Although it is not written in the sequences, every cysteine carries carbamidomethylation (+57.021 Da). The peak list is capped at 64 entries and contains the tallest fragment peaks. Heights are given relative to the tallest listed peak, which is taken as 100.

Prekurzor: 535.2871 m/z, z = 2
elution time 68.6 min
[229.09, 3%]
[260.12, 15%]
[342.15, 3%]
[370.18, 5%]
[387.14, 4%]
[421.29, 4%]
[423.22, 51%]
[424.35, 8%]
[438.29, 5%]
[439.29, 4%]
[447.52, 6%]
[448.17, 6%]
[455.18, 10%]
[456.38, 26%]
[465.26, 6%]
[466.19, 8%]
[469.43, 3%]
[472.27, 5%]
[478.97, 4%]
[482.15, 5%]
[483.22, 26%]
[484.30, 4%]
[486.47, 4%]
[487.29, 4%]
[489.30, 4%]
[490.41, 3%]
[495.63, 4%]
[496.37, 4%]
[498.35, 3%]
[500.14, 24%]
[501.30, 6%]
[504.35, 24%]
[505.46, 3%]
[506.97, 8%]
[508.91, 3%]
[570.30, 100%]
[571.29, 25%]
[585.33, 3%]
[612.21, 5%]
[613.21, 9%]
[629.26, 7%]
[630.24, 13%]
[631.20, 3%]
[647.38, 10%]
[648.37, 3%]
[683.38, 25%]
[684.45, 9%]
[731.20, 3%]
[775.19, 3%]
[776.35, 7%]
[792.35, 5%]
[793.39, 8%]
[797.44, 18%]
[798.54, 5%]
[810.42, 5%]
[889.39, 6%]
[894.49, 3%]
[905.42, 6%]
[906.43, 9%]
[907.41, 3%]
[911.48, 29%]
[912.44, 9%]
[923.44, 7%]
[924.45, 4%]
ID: GTNNIFYLK
Reliability: near certain, 99%
Other candidates: n/a
Mods: none; Molecular formula: C50H76N12O14; Monoisotopic mass: 1068.5604 Da; Bonds covered: 8 of 8; Source protein: PDxFFG protein (mhp165, Q601N7); Observed mass: 1068.560 Da; Residues whose order the peaks leave open: none
Fragment assignments:
260.12: y2
423.22: y3
570.30: y4
683.38: y5
342.15: y5²⁺
797.44: y6
911.48: y7
456.38: y7²⁺
506.97: y8²⁺
387.14: b4
500.14: b5
647.38: b6
810.42: b7
923.44: b8
894.49: y7-NH3
370.18: b4-NH3
482.15: b5-H2O
483.22: b5-NH3
629.26: b6-H2O
630.24: b6-NH3
792.35: b7-H2O
793.39: b7-NH3
905.42: b8-H2O
906.43: b8-NH3
472.27: a5
424.35: y3 iso1
484.30: b5-NH3 iso1
501.30: b5 iso1
571.29: y4 iso1
631.20: b6-NH3 iso1
648.37: b6 iso1
684.45: y5 iso1
798.54: y6 iso1
907.41: b8-NH3 iso1
912.44: y7 iso1
924.45: b8 iso1

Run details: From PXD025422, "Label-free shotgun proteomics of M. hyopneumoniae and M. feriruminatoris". Species listed for the study: Mesomycoplasma hyopneumoniae 232 and Mycoplasma feriruminatoris. Washed cell pellets lysed in urea or SDS (FASP) buffer, reduced, alkylated, digested with Lys-C then trypsin, C18 desalted; nanoLC C18 120 min gradient on LTQ-Orbitrap Velos Pro, positive DDA top-20 CID. Recorded for this sample: strain: 232; material: cells; medium: Hayflick medium without glucose with 0.5% sodium pyruvate; time: 48 h growth. Proteins were digested with trypsin. Instrument: LTQ Orbitrap Velos, CID. Fragment m/z values are accurate only to about 0.5.